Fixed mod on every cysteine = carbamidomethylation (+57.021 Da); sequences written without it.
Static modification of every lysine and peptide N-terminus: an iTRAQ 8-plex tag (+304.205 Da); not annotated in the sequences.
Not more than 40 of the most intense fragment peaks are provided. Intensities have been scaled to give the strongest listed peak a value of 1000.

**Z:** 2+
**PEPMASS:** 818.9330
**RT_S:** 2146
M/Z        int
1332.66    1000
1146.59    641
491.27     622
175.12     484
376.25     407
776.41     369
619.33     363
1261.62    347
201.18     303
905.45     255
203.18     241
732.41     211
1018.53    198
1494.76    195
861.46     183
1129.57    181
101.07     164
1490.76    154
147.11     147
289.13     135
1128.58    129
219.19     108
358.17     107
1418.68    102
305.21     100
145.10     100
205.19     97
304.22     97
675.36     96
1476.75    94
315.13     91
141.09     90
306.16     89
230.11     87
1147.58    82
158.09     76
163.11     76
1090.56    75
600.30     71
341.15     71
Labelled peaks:
175.12  y1
306.16  y2
675.36  y5
776.41  y6
905.45  y7
1018.53  y8
1146.59  y9
1261.62  y10
376.25  b1
491.27  b2
619.33  b3
732.41  b4
861.46  b5
1090.56  b7
158.09  y1-NH3
289.13  y2-NH3
1128.58  y9-H2O
1129.57  y9-NH3
230.11  internal TQ
358.17  internal TQQ
101.07  Q immonium
Candidates, best first:
  ADQIETQQLMR [firm, 99%]
Error: -2.6 ppm | Bonds covered: 9 of 10 | Precursor neutral mass: 1635.851 Da

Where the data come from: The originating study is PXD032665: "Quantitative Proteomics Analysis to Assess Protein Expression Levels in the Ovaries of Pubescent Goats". The biological material was derived from Capra hircus. Recorded for this sample: strain: Anhui white goat; material: ovary; itraq mix: prepubertal and pubertal ovaries. Proteins were subjected to digestion with trypsin. Spectra were acquired on Q Exactive HF.